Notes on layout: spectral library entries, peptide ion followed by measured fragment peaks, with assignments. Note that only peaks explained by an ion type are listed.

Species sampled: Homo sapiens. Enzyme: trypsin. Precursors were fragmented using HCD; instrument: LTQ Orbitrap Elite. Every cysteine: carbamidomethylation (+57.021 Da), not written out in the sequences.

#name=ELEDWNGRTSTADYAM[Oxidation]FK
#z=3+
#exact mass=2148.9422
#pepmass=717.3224
m/z  intensidade  atribuição
120.080  1828  imm. F
129.102  1935  y1-H2O
130.086  712  y1-NH3
136.075  2243  imm. Y
147.112  1728  y1
159.091  3930  imm. W
215.139  9999  a2
217.081  652  int(ED-CO)
225.124  2649  b2-H2O
243.135  1828  b2
245.076  810  int(ED)
294.180  3296  y2
354.165  928  b3-H2O
377.218  1300  y3-CH4SO
441.213  1365  y3
469.197  965  b4-H2O
512.250  1194  y4
611.316  1554  y5-CH4SO
650.316  1119  y12-CH4SO^2
675.324  1867  y5
682.316  2069  y12^2
707.342  1892  y13-CH4SO^2
726.341  844  y6-CH4SO
739.337  2612  y13^2
790.346  1678  y6
800.382  2496  y14-CH4SO^2
823.372  771  y14-H2O^2
832.378  2907  y14^2
857.889  1944  y15-CH4SO^2
858.394  2780  y15-CH4SO^2+i
861.384  1644  y7
889.902  2510  y15^2
922.413  2771  y16-CH4SO^2
945.907  696  y16-NH3^2
954.412  2214  y16^2
END
Confidence in the match: firm